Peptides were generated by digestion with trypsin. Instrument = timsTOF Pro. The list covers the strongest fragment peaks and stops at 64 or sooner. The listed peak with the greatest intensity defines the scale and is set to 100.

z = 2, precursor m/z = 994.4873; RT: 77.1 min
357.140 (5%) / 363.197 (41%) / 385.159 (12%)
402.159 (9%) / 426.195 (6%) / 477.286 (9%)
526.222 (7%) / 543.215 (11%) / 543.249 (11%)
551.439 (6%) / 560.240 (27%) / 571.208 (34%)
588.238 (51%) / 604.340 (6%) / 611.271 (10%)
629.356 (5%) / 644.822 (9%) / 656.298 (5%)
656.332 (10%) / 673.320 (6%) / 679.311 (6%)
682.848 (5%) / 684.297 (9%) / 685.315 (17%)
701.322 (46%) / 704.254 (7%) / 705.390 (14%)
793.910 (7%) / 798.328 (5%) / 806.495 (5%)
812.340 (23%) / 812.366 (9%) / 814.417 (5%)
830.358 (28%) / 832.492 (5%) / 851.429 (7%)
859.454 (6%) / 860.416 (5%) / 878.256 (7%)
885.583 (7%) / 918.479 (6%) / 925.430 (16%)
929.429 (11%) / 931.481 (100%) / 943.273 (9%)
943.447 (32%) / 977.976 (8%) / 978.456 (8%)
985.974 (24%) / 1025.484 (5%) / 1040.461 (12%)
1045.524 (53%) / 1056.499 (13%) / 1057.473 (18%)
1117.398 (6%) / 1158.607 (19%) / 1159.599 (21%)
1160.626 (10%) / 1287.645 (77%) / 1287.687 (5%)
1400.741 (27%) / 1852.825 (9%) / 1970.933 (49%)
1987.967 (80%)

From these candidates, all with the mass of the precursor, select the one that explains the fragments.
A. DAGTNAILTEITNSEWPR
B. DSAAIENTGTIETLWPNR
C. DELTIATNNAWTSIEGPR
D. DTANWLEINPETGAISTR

D

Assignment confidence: confident
Fragment assignments: y3 at 363.20; b4 at 402.16; a5 at 560.24; b5-NH3 at 571.21; b5 at 588.24; y6 at 604.34; b6-NH3 at 684.30; b6 at 701.32; y7 at 705.39; y14^2 at 793.91; b7 at 830.36; b8-H2O at 925.43; y9 at 931.48; b8 at 943.45; parent-NH3^2 at 985.97; b9-NH3 at 1040.46; y10 at 1045.52; y11 at 1158.61; y12 at 1287.65; y13 at 1400.74; parent at 1987.97